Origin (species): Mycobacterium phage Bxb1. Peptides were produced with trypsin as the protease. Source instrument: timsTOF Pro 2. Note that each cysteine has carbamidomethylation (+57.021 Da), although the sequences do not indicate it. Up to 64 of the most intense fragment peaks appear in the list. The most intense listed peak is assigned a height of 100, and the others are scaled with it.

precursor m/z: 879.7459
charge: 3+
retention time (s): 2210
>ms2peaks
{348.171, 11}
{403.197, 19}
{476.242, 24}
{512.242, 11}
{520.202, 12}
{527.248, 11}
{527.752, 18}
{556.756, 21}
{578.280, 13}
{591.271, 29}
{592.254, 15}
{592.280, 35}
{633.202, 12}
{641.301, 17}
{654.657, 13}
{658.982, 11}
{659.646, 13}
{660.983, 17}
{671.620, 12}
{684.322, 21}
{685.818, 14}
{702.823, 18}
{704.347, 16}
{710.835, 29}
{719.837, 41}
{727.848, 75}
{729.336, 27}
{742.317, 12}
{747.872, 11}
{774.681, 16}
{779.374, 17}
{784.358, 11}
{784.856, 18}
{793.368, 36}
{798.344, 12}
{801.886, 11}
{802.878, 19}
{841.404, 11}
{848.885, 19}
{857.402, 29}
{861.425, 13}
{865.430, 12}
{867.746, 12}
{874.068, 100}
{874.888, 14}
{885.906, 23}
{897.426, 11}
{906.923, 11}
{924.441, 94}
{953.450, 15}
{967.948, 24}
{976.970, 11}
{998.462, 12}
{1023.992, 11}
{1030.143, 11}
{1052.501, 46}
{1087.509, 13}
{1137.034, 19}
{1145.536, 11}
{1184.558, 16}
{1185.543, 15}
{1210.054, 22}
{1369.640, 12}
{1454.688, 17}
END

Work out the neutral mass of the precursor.
Using (m/z − 1.00728) × 3, the mass is 2636.216 Da.

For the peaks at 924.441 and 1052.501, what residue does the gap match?
Observed difference: 128.060. Matching residue: glutamine (Q). Residue mass: 128.059.

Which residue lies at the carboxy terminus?
Lysine (K).

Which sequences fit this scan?
AFDNAALHGTNAPSAFQGYLDQSNK
P(correct): 0.99

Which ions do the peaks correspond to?
476.242,y4
591.271,y5
704.347,y6
924.441,y8
1052.501,y9
1454.688,y13
727.848,y13++
967.948,y18++
1210.054,y23++
897.426,b9
998.462,b10
556.756,b11++
592.280,b12++
684.322,b14++
719.837,b15++
793.368,b16++
857.402,b17++
885.906,b18++
1023.992,b20++
1145.536,b22++
710.835,b15-H2O++
784.358,b16-H2O++
784.856,b16-NH3++
848.885,b17-NH3++
1137.034,b22-NH3++
874.068,precursor-NH3+++
403.197,internal-PSAF

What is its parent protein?
Major capsid protein (14, Q9B0A7), residues 124 to 148.

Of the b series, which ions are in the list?
b9, b10, b11, b12, b14, b15, b16, b17, b18, b20 and b22.

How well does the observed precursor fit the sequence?
The calculated m/z equals 879.7491; accordingly, the error equals -3.7 ppm.

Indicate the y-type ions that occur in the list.
y4, y5, y6, y8, y9, y13, y18 and y23.